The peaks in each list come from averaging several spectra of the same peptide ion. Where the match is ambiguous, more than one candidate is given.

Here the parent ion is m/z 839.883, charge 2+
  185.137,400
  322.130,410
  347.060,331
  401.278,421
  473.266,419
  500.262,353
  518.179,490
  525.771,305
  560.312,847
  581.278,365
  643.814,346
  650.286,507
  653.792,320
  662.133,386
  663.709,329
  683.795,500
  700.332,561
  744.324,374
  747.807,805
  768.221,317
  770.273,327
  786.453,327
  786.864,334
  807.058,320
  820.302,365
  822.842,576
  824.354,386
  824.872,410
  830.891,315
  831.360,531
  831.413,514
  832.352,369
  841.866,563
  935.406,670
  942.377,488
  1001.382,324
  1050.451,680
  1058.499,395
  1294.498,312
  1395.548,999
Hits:
1. AIVTDEDDMESIANR | 0.99
PTMs: none
Chemical formula: C67H111N19O29S
Calculated monoisotopic mass: 1677.7516 Da
Share of listed intensity explained: 30%
Annotation:
  185.137,400 none
  322.130,410 none
  347.060,331 none
  401.278,421 none
  473.266,419 y4
  500.262,353 b5
  518.179,490 none
  525.771,305 none
  560.312,847 y5
  581.278,365 none
  643.814,346 none
  650.286,507 none
  653.792,320 none
  662.133,386 none
  663.709,329 none
  683.795,500 none
  700.332,561 none
  744.324,374 b7
  747.807,805 y13++
  768.221,317 none
  770.273,327 none
  786.453,327 none
  786.864,334 none
  807.058,320 none
  820.302,365 none
  822.842,576 none
  824.354,386 none
  824.872,410 none
  830.891,315 none
  831.360,531 precursor-NH3++
  831.413,514 none
  832.352,369 none
  841.866,563 none
  935.406,670 y8
  942.377,488 none
  1001.382,324 none
  1050.451,680 none
  1058.499,395 none
  1294.498,312 y11
  1395.548,999 y12

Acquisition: Derived from Zea mays. Fragmentation | CID.